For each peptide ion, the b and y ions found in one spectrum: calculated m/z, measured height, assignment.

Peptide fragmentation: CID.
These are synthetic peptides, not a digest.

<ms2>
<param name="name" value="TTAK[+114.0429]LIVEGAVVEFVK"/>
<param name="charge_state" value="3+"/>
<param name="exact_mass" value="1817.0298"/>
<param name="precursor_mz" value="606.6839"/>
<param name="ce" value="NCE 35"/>
<mz>203.103 246.181 274.140 311.184 315.184 360.718 371.727 393.250 396.237 421.261 424.747 485.782 489.269 514.293 516.278 522.292 538.803 549.811 595.345 599.346 621.361 629.362 648.880 651.887 713.401 720.429 742.446 772.956 786.935 791.466 808.475 836.469 841.514 848.488 858.998 970.557 977.530 1027.578 1076.599 1098.615 1197.684</mz>
<h>0.060 0.070 0.020 0.070 0.010 0.080 0.050 0.220 0.040 0.140 0.070 0.360 0.160 0.170 0.100 0.480 0.390 0.570 0.190 0.040 1.000 0.150 0.110 0.070 0.150 0.620 0.370 0.040 0.180 0.180 0.500 0.330 0.290 0.690 0.060 0.080 0.210 0.030 0.050 0.080 0.020</h>
<ann>"b2" "y2" "b3" "y5^2" "b5^2" "y6^2" "b6^2" "y3" "y7^2" "b7^2" "y8^2" "b8^2" "y9^2" "b9^2" "b4" "y4" "y10^2" "b10^2" "y11^2" "b11^2" "y5" "b5" "b12^2" "y12^2" "b13^2" "y6" "b6" "y13^2" "b14^2" "y7" "y14^2" "b15^2" "b7" "y8" "y15^2" "b8" "y9" "b9" "y10" "b10" "b11"</ann>
</ms2>

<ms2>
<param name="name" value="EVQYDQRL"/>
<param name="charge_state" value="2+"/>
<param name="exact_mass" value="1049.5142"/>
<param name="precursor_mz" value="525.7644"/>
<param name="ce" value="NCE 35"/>
<mz>229.118 288.203 357.177 411.709 416.262 460.217 461.243 531.289 635.267 694.352 763.326 822.410</mz>
<h>0.082 0.337 0.102 0.694 0.582 0.224 0.020 0.592 0.061 1.000 0.020 0.265</h>
<ann>"b2" "y2" "b3" "y6^2" "y3" "b7^2" "y7^2" "y4" "b5" "y5" "b6" "y6"</ann>
</ms2>

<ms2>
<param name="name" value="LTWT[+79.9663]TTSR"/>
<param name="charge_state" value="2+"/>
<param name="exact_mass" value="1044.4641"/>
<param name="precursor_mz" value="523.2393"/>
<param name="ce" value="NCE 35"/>
<mz>175.119 215.139 262.151 323.134 363.199 401.218 416.173 464.246 466.697 582.232 645.260 683.280 784.328 831.340 871.360 932.387</mz>
<h>0.060 0.340 0.200 0.010 0.460 0.050 1.000 0.390 0.440 0.020 0.220 0.040 0.020 0.920 0.020 0.100</h>
<ann>"y1" "b2" "y2" "y5^2" "y3" "b3" "y6^2" "y4" "y7^2" "b4" "y5" "b5" "b6" "y6" "b7" "y7"</ann>
</ms2>

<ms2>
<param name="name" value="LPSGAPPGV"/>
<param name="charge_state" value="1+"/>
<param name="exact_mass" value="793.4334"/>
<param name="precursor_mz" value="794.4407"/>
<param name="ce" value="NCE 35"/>
<mz>272.160 369.213 426.235 440.250 523.287 584.304 677.362 681.357</mz>
<h>0.090 1.000 0.040 0.010 0.060 0.020 0.040 0.040</h>
<ann>"y3" "y4" "b5" "y5" "b6" "y7" "b8" "y8"</ann>
</ms2>

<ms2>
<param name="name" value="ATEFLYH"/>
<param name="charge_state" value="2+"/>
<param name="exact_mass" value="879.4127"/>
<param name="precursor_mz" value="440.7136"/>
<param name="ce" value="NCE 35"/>
<mz>156.077 173.092 302.135 319.140 354.671 405.195 432.224 449.203 562.287 579.293 708.335 725.350</mz>
<h>0.060 0.120 0.030 0.090 0.050 0.060 1.000 0.010 0.040 0.250 0.400 0.030</h>
<ann>"y1" "b2" "b3" "y2" "y5^2" "y6^2" "y3" "b4" "b5" "y4" "y5" "b6"</ann>
</ms2>

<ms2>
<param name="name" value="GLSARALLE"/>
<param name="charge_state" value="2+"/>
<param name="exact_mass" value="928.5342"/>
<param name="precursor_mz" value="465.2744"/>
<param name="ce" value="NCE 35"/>
<mz>148.060 171.113 243.145 258.145 261.145 329.182 335.206 374.229 380.222 391.748 436.764 445.266 485.283 556.320 601.367 669.404 672.404 759.436 782.488</mz>
<h>0.290 0.110 0.040 0.040 0.720 0.020 0.030 0.060 0.220 0.450 0.150 0.100 0.090 0.130 0.080 1.000 0.080 0.470 0.990</h>
<ann>"y1" "b2" "b5^2" "b3" "y2" "b4" "b7^2" "y3" "y7^2" "b8^2" "y8^2" "y4" "b5" "b6" "y5" "b7" "y6" "y7" "b8"</ann>
</ms2>

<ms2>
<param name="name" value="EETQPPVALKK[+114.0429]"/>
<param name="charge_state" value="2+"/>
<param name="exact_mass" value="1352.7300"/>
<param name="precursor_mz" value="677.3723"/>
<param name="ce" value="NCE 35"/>
<mz>259.092 261.156 360.140 385.250 389.251 433.777 488.199 502.335 548.330 573.372 585.251 769.493 781.373 852.410 866.546 965.494 994.604 1093.589 1095.652</mz>
<h>0.030 0.040 0.010 0.010 0.080 0.190 0.070 0.050 0.050 0.150 0.010 0.080 0.030 0.020 1.000 0.040 0.010 0.020 0.010</h>
<ann>"b2" "y1" "b3" "y6^2" "y2" "y7^2" "b4" "y3" "y9^2" "y4" "b5" "y6" "b7" "b8" "y7" "b9" "y8" "b10" "y9"</ann>
</ms2>

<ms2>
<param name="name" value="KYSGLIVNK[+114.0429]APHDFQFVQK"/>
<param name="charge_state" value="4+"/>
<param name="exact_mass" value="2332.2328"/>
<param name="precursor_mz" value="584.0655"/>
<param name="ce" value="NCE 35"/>
<mz>275.171 331.697 374.240 381.231 406.208 429.247 436.219 438.253 456.235 474.933 486.921 513.276 521.308 524.764 549.303 557.958 559.322 562.298 573.291 595.653 604.985 608.809 633.348 643.367 649.367 652.355 654.007 662.387 681.365 687.030 711.896 729.878 735.720 761.456 769.410 786.900 796.435 836.434 842.944 875.499 892.976 911.462 978.029 1030.042 1145.574 1216.611</mz>
<h>0.010 0.030 0.020 0.040 0.010 0.020 0.020 0.020 0.040 0.050 0.080 0.050 0.060 0.510 0.450 0.960 0.110 0.020 0.220 0.070 0.020 0.210 0.030 0.020 0.040 0.020 0.020 0.770 0.070 0.030 0.040 0.500 0.400 0.150 0.040 0.790 0.050 1.000 0.020 0.020 0.040 0.050 0.010 0.010 0.040 0.020</h>
<ann>"y2" "b6^2" "y3" "b7^2" "y10^3" "b11^3" "b4" "b8^2" "y7^2" "b12^3" "y11^3" "b13^3" "y4" "y8^2" "b5" "y13^3" "b9^2" "b14^3" "y9^2" "y14^3" "b15^3" "y10^2" "y15^3" "b11^2" "y5" "y16^3" "b16^3" "b6" "y17^3" "b17^3" "b12^2" "y11^2" "y18^3" "b7" "b13^2" "y12^2" "y6" "y13^2" "b14^2" "b8" "y14^2" "y7" "y16^2" "b17^2" "y9" "y10"</ann>
</ms2>

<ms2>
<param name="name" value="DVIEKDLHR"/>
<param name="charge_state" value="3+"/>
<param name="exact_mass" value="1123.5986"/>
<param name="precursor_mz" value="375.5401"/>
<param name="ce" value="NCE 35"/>
<mz>156.593 175.119 213.135 215.103 312.178 334.696 399.217 425.262 455.759 475.751 505.293 540.289 668.384 700.351</mz>
<h>0.030 0.020 0.170 0.070 0.040 0.040 0.080 0.020 1.000 0.020 0.010 0.020 0.010 0.050</h>
<ann>"y2^2" "y1" "y3^2" "b2" "y2" "y5^2" "y6^2" "y3" "y7^2" "b8^2" "y8^2" "y4" "y5" "b6"</ann>
</ms2>

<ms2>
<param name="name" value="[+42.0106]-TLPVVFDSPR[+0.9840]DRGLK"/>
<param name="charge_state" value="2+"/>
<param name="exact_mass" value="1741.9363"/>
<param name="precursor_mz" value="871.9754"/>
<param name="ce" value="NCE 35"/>
<mz>257.150 317.218 354.202 453.271 465.262 473.319 552.339 588.346 596.309 635.819 645.844 699.408 713.870 742.381 743.904 745.432 800.446 814.435 842.484 901.467 929.516 1044.543 1155.604 1191.612 1270.631 1290.680 1389.749 1426.733 1483.754 1486.801 1596.838</mz>
<h>0.020 0.030 0.150 0.350 0.090 0.310 0.440 0.500 0.040 0.010 0.120 0.150 0.110 0.010 0.610 0.010 0.140 0.030 0.160 0.140 1.000 0.240 0.020 0.420 0.020 0.160 0.020 0.040 0.030 0.070 0.140</h>
<ann>"b2" "y3" "b3" "b4" "y8^2" "y4" "b5" "y5" "y10^2" "b11^2" "y11^2" "b6" "b12^2" "b13^2" "y13^2" "y6" "y14^2" "b7" "y7" "b8" "y8" "y9" "b10" "y10" "b11" "y11" "y12" "b12" "b13" "y13" "b14"</ann>
</ms2>

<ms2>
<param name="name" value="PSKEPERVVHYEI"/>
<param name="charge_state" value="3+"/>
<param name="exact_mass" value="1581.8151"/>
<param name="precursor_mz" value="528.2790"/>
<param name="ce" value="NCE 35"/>
<mz>261.145 424.208 442.230 458.256 462.251 511.785 561.267 571.304 580.315 635.825 661.846 668.325 699.872 726.367 743.388</mz>
<h>0.021 0.085 0.192 0.021 0.128 0.106 0.064 0.213 1.000 0.106 0.489 0.043 0.255 0.447 0.192</h>
<ann>"y2" "y3" "b4" "y7^2" "b8^2" "b9^2" "y4" "y9^2" "b10^2" "y10^2" "b11^2" "b6" "y11^2" "b12^2" "y12^2"</ann>
</ms2>

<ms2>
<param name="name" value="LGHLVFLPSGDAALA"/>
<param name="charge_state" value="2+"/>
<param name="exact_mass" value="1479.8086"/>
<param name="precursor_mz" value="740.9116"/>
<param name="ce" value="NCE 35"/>
<mz>274.176 460.240 517.262 520.324 568.809 604.294 639.846 667.393 684.370 696.388 701.346 780.477 814.430 877.529 961.499 964.561 1021.583 1060.567 1136.610 1207.647 1278.684</mz>
<h>0.010 0.010 0.040 0.070 0.020 0.100 1.000 0.150 0.030 0.940 0.400 0.430 0.120 0.020 0.060 0.030 0.010 0.010 0.020 0.060 0.170</h>
<ann>"y3" "y5" "y6" "b5" "b11^2" "y7" "b13^2" "b6" "y14^2" "b14^2" "y8" "b7" "y9" "b8" "y10" "b9" "b10" "y11" "b11" "b12" "b13"</ann>
</ms2>